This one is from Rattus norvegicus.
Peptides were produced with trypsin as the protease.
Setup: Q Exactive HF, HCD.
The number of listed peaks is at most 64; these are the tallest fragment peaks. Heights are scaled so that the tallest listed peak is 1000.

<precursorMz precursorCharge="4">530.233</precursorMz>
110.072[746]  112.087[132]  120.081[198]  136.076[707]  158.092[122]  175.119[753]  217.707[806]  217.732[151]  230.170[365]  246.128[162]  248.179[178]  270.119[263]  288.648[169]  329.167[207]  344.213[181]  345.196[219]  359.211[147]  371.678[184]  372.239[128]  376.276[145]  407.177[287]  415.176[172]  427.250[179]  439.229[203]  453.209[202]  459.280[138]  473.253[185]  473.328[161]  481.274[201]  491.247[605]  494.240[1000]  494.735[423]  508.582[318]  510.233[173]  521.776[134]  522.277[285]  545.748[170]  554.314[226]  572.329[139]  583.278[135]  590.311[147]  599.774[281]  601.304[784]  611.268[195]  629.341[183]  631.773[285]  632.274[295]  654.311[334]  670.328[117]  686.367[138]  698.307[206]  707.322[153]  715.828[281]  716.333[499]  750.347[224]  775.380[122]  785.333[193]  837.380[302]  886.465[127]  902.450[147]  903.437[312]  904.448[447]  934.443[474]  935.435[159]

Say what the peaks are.
270.12 → y3 +GGH
407.18 → y4 +H
611.27 → y6 +GF
785.33 → y8 +SS
491.25 → b3 +(+229.16)-GM(+15.99)G
371.68 → b6 2+ +GHG
453.21 → b7 2+ +Y
510.23 → b9 2+ +GG
545.75 → b10 2+ +A
631.77 → b12 2+ +GD
427.25 → b3-CH4SO
110.07 → immonium H
120.08 → immonium F
136.08 → immonium Y
230.17 → tag ion
632.27 → b12 2+ isotope

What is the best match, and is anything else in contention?
(+229.16)-GM(+15.99)GGHGYGGAGDASSGFHGGH (confidence 0.98)